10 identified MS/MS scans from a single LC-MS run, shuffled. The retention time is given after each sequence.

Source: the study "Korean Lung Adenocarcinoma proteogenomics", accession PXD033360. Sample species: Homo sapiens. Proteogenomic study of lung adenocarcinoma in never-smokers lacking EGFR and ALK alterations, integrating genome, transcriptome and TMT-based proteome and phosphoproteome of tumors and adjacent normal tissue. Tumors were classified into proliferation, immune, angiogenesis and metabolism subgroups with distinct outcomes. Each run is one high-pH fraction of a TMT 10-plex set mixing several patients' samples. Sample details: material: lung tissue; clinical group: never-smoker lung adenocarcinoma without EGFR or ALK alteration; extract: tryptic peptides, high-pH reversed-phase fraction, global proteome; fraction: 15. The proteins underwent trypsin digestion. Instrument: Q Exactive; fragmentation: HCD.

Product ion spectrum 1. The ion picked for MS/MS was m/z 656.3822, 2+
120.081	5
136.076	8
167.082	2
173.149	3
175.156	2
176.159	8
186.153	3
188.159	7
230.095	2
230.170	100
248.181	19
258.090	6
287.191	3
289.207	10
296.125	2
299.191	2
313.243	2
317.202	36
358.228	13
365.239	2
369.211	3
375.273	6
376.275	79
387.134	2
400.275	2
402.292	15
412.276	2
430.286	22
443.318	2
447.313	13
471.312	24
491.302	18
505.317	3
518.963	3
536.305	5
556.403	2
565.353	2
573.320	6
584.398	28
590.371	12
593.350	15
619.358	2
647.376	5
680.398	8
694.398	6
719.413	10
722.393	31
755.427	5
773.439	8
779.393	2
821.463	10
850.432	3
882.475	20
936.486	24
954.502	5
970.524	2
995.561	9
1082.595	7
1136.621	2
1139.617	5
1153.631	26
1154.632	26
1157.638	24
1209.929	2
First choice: (tmt)-SIYEVDK(tmt) 99%
Annotated peaks: 136.076 is Y immonium; 230.170 is whole tag; 289.207 is a1; 317.202 is b1; 376.275 is y1; 402.292 is a2; 412.276 is b2-H2O; 430.286 is b2; 491.302 is y2; 565.353 is a3; 590.371 is y3; 593.350 is b3; 647.376 is prec-H2O++; 694.398 is a4; 719.413 is y4; 722.393 is b4; 821.463 is b5; 882.475 is y5; 936.486 is b6; 995.561 is y6
RT (min): 125.8

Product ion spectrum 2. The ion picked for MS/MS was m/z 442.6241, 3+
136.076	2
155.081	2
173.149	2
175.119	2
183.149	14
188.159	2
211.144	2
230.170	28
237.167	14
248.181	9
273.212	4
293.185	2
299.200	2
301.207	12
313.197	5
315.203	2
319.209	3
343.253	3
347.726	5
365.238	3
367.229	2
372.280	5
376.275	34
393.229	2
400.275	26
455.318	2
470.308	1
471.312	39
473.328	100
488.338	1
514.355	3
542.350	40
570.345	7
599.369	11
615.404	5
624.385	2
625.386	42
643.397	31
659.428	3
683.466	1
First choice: (tmt)-AVAATPIPK(tmt) 99%
Annotated peaks: 183.149 is PI-CO internal; 211.144 is PI internal; 230.170 is whole tag; 237.167 is y2++; 273.212 is a1; 301.207 is b1; 372.280 is a2; 376.275 is y1; 400.275 is b2; 455.318 is y2-H2O; 471.312 is b3; 473.328 is y2; 514.355 is a4; 542.350 is b4; 615.404 is a5; 625.386 is b5-H2O; 643.397 is b5; 683.466 is y4
RT (min): 122.2

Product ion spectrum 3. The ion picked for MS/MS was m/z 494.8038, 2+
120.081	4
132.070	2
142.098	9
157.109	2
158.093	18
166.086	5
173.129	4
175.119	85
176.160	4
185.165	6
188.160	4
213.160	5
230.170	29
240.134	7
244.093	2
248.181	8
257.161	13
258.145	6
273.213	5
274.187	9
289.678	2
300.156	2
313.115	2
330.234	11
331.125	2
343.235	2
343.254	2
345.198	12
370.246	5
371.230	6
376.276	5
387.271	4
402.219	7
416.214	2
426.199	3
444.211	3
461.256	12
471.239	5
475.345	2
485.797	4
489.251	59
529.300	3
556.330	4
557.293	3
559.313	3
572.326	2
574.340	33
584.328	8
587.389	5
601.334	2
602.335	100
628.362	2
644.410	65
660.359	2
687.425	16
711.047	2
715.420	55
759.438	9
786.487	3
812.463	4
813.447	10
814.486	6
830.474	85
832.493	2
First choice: (tmt)-DGSLLVR 99%
Annotated peaks: 157.109 is y1-H2O; 158.093 is y1-NH3; 175.119 is y1; 185.165 is LV-CO internal; 213.160 is LV internal; 230.170 is whole tag; 240.134 is GSL-H2O internal; 257.161 is y2-NH3; 258.145 is GSL internal; 274.187 is y2; 345.198 is b1; 370.246 is y3-NH3; 371.230 is GSLL internal; 387.271 is y3; 402.219 is b2; 461.256 is a3; 471.239 is b3-H2O; 485.797 is prec-H2O++; 489.251 is b3; 574.340 is a4; 584.328 is b4-H2O; 587.389 is y5; 602.335 is b4; 644.410 is y6; 687.425 is a5; 715.420 is b5; 814.486 is b6
RT (min): 116.3

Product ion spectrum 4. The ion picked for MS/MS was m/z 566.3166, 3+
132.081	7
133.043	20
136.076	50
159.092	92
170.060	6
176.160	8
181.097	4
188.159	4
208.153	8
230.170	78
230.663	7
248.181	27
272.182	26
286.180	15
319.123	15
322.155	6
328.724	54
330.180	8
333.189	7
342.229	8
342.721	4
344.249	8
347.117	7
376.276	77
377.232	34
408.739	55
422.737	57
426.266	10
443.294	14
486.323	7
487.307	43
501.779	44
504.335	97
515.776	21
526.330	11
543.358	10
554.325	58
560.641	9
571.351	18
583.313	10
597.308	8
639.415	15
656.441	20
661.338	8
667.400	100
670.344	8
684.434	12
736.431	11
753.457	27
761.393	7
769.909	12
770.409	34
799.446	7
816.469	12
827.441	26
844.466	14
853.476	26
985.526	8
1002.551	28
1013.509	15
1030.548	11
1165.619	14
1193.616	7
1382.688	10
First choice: (tmt)-RGQIC(cam)WYQK(tmt) 99%
Annotated peaks: 133.043 is C(cam) immonium; 136.076 is Y immonium; 159.092 is W immonium; 230.170 is whole tag; 286.180 is b3++; 319.123 is C(cam)W-CO internal; 342.721 is b4++; 347.117 is C(cam)W internal; 376.276 is y1; 422.737 is b5++; 426.266 is b2-NH3; 443.294 is b2; 486.323 is y2-H2O; 487.307 is y2-NH3; 504.335 is y2; 515.776 is b6++; 543.358 is a3; 554.325 is b3-NH3; 560.641 is prec-NH3+++; 571.351 is b3; 597.308 is b7++; 656.441 is a4; 661.338 is b8++; 667.400 is y3; 684.434 is b4; 816.469 is a5; 827.441 is b5-NH3; 844.466 is b5; 853.476 is y4; 1002.551 is a6; 1013.509 is y5; 1030.548 is b6; 1165.619 is a7; 1193.616 is b7
RT (min): 117.0

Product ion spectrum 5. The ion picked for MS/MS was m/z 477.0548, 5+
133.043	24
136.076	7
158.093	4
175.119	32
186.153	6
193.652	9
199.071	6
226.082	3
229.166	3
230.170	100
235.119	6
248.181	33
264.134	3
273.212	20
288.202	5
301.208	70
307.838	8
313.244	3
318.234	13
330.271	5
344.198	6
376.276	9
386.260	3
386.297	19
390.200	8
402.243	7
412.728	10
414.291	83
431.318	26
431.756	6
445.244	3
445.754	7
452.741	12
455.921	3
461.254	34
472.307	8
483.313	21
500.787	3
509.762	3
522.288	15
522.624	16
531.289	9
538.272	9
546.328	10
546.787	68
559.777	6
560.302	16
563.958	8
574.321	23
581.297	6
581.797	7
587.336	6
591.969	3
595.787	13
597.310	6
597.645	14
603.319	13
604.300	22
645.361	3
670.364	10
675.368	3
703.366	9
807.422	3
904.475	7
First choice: (tmt)-AIC(cam)ENK(tmt)N(deam)GNPHRENLR 98%
Annotated peaks: 133.043 is C(cam) immonium; 158.093 is y1-NH3; 175.119 is y1; 230.170 is whole tag; 235.119 is PH internal; 273.212 is a1; 288.202 is y2; 301.208 is b1; 307.838 is y7+++; 344.198 is y5++; 386.297 is a2; 402.243 is y3; 412.728 is y6++; 414.291 is b2; 452.741 is y7-NH3++; 461.254 is y7++; 472.307 is NK(tmt) internal; 509.762 is y8-NH3++; 522.288 is y11+++; 522.624 is y11+++ M+1; 531.289 is y4; 538.272 is y9-NH3++; 546.328 is a3; 546.787 is y9++; 560.302 is y12+++; 574.321 is b3; 587.336 is NK(tmt)N(deam) internal; 595.787 is y10-NH3++; 603.319 is y13+++; 604.300 is y10++; 670.364 is y5-NH3; 675.368 is a4; 703.366 is b4; 807.422 is y6-NH3; 904.475 is y13++
RT (min): 82.5

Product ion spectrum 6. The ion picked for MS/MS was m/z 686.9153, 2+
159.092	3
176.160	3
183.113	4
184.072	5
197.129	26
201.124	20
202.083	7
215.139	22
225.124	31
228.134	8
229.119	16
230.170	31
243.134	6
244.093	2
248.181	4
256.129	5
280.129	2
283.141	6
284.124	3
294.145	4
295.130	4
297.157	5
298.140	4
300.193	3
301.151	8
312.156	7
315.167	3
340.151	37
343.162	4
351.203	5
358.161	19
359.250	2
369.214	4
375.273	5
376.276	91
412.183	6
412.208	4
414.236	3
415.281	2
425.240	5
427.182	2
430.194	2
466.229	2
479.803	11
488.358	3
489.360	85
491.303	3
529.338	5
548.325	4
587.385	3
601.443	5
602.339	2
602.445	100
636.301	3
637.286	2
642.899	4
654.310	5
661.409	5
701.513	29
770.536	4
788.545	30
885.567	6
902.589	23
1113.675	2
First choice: ELDLNSVLLK(tmt) 99%
Annotated peaks: 184.072 is NS-H2O internal; 201.124 is LD-CO internal; 202.083 is NS internal; 215.139 is a2; 225.124 is b2-H2O; 228.134 is LN internal; 229.119 is LD internal; 230.170 is whole tag; 243.134 is b2; 283.141 is NSV-H2O internal; 297.157 is LNS-H2O internal; 300.193 is SVL internal; 301.151 is NSV internal; 315.167 is LNS internal; 340.151 is b3-H2O; 343.162 is DLN internal; 358.161 is b3; 359.250 is y1-NH3; 376.276 is y1; 414.236 is LNSV internal; 430.194 is DLNS internal; 489.360 is y2; 602.445 is y3; 654.310 is b6-H2O; 701.513 is y4; 770.536 is y5-H2O; 788.545 is y5; 885.567 is y6-NH3; 902.589 is y6; 1113.675 is y8-NH3
RT (min): 164.1

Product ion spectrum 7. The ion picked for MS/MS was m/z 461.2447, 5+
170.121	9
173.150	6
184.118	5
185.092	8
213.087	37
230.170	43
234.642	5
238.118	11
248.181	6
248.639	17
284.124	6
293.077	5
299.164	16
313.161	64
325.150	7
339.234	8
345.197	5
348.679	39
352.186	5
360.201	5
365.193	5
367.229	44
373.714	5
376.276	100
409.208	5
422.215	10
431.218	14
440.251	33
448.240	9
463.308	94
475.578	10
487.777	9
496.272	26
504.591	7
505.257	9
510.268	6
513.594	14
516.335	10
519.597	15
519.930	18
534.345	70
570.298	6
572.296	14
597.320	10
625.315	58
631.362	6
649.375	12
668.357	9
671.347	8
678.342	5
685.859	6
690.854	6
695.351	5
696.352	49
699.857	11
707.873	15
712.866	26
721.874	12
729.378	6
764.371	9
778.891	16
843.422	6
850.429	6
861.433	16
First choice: (tmt)-HEEAPGHRPTTNPN(deam)ASK(tmt) 99%
Annotated peaks: 184.118 is b1++; 185.092 is PN(deam)-CO internal; 213.087 is PN(deam) internal; 230.170 is whole tag; 248.639 is b2++; 284.124 is PN(deam)A internal; 313.161 is b3++; 339.234 is a1; 348.679 is b4++; 367.229 is b1; 373.714 is y5++; 376.276 is y1; 448.240 is PGHR internal; 463.308 is y2; 496.272 is b2; 516.335 is y3-H2O; 519.597 is b12+++; 519.930 is b12+++ M+1; 534.345 is y3; 572.296 is b8++; 597.320 is a3; 625.315 is b3; 631.362 is y4-H2O; 649.375 is y4; 668.357 is a4; 671.347 is b10++; 678.342 is b4-H2O; 696.352 is b4; 712.866 is b11-H2O++; 721.874 is b11++; 778.891 is b12++; 850.429 is b6
RT (min): 69.7

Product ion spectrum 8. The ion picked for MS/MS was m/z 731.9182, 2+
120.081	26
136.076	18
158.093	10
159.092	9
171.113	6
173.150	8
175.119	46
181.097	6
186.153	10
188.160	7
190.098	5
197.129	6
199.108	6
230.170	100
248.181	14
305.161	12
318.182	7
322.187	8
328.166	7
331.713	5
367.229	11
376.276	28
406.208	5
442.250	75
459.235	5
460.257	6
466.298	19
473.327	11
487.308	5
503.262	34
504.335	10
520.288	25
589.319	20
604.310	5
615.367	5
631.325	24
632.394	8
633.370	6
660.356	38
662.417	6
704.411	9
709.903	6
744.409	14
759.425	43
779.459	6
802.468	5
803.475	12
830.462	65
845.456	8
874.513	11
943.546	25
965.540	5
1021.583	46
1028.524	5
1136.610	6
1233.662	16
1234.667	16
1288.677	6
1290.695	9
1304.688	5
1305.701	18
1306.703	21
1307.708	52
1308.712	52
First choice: (tmt)-PDFAVAIPTFR 99%
Annotated peaks: 120.081 is F immonium; 158.093 is y1-NH3; 171.113 is AV internal; 175.119 is y1; 181.097 is PT-H2O internal; 199.108 is PT internal; 230.170 is whole tag; 305.161 is y2-NH3; 318.182 is FAV internal; 322.187 is y2; 406.208 is y3-NH3; 442.250 is b2; 503.262 is y4-NH3; 520.288 is y4; 589.319 is b3; 615.367 is y5-H2O; 633.370 is y5; 660.356 is b4; 704.411 is y6; 759.425 is b5; 802.468 is a6; 803.475 is y7; 830.462 is b6; 874.513 is y8; 943.546 is b7; 1021.583 is y9; 1136.610 is y10
RT (min): 167.6

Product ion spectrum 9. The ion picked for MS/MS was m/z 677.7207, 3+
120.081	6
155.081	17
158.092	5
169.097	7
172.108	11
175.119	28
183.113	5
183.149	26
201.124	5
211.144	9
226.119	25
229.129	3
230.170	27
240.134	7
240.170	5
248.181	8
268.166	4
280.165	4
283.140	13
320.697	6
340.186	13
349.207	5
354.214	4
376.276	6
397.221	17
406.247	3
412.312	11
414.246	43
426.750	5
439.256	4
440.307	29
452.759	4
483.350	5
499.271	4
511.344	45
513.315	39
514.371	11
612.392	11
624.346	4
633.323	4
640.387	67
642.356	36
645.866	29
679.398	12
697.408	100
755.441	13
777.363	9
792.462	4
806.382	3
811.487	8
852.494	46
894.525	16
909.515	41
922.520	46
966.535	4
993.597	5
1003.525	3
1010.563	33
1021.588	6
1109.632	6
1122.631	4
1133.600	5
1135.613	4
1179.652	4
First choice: (tmt)-PLAEGPQVTGPIEVPAAR 99%
Annotated peaks: 155.081 is GP internal; 158.092 is y1-NH3; 169.097 is PA internal; 175.119 is y1; 183.113 is VT-H2O internal; 183.149 is PI-CO internal; 201.124 is VT internal; 211.144 is PI internal; 226.119 is PQ internal; 229.129 is y2-NH3; 230.170 is whole tag; 240.134 is PAA internal; 268.166 is GPI internal; 283.140 is GPQ internal; 340.186 is PIE internal; 397.221 is y4-NH3; 412.312 is a2; 414.246 is y4; 426.750 is y8++; 439.256 is PIEV internal; 440.307 is b2; 483.350 is a3; 511.344 is b3; 513.315 is y5; 612.392 is a4; 624.346 is y6-H2O; 640.387 is b4; 642.356 is y6; 679.398 is b5-H2O; 697.408 is b5; 755.441 is y7; 852.494 is y8; 894.525 is a7; 909.515 is y9; 922.520 is b7; 993.597 is a8; 1010.563 is y10; 1021.588 is b8; 1109.632 is y11; 1122.631 is b9; 1179.652 is b10
RT (min): 151.5

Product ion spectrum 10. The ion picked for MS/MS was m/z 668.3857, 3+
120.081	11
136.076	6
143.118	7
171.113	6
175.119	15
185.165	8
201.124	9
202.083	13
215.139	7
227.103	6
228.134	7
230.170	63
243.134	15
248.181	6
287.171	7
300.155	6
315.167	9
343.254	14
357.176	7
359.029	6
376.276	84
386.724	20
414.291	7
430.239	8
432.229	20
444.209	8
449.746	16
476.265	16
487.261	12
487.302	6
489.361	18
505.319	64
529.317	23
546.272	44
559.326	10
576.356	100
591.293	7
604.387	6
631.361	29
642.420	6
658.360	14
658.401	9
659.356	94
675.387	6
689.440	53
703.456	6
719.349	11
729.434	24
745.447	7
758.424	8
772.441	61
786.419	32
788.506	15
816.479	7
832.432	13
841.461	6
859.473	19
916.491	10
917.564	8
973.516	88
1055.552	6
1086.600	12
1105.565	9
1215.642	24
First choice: (tmt)-SDNIISGGLEVLAEK(tmt) 99%
Annotated peaks: 143.118 is GL-CO internal; 171.113 is GL internal; 201.124 is IS internal; 202.083 is SGG internal; 215.139 is LE-CO internal; 228.134 is NI internal; 230.170 is whole tag; 243.134 is LE internal; 300.155 is GLE internal; 315.167 is ISGG internal; 357.176 is GGLE internal; 376.276 is y1; 432.229 is b2; 505.319 is y2; 546.272 is b3; 559.326 is y3-NH3; 576.356 is y3; 631.361 is a4; 659.356 is b4; 689.440 is y4; 772.441 is b5; 788.506 is y5; 841.461 is b6-H2O; 859.473 is b6; 916.491 is b7; 973.516 is b8; 1086.600 is b9; 1215.642 is b10
RT (min): 171.0